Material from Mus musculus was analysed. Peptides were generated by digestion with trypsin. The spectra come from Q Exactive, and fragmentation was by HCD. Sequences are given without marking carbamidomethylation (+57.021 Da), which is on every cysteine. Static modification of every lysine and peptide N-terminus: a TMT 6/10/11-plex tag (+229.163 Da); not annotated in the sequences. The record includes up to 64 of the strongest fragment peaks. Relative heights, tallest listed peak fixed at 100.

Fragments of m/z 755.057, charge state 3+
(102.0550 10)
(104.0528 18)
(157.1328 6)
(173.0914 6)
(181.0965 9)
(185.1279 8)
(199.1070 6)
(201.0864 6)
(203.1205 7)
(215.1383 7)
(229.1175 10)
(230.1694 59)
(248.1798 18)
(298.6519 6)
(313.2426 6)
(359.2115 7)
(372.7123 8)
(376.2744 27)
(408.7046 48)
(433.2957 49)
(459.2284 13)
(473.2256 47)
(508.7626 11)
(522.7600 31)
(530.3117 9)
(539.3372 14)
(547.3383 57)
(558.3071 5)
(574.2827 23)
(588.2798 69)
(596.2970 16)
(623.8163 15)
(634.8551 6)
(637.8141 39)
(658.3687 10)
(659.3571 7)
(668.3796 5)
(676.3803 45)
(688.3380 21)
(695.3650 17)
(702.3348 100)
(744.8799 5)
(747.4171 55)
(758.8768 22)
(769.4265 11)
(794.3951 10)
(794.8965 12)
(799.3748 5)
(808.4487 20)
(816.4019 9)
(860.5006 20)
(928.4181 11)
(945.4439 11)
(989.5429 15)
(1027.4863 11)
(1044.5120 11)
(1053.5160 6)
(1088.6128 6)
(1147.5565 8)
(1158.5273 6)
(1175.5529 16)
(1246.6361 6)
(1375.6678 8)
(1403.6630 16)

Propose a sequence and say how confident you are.
EERGDEVMVELAENGK
Estimated probability: 99%
Close rivals: none in contention

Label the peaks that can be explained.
{"imm(E)": 102.0550, "imm(M)": 104.0528, "internal LA-CO": 157.1328, "internal AE-CO": 173.0914, "internal LA": 185.1279, "internal AE": 201.0864, "internal EV": 229.1175, "tag ion": 230.1694, "b1": 359.2115, "y1": 376.2744, "b5++": 408.7046, "y2": 433.2957, "internal EVMV": 459.2284, "b6++": 473.2256, "b7++": 522.7600, "y3-NH3": 530.3117, "y3": 547.3383, "b8++": 588.2798, "b9++": 637.8141, "y4-H2O": 658.3687, "y4-NH3": 659.3571, "y4": 676.3803, "b10++": 702.3348, "y5": 747.4171, "b11++": 758.8768, "b12++": 794.3951, "b12++ iso1": 794.8965, "b5-NH3": 799.3748, "b5": 816.4019, "y6": 860.5006, "b6-NH3": 928.4181, "b6": 945.4439, "y7": 989.5429, "b7-NH3": 1027.4863, "b7": 1044.5120, "y8": 1088.6128, "a8": 1147.5565, "b8-NH3": 1158.5273, "b8": 1175.5529, "a10": 1375.6678, "b10": 1403.6630}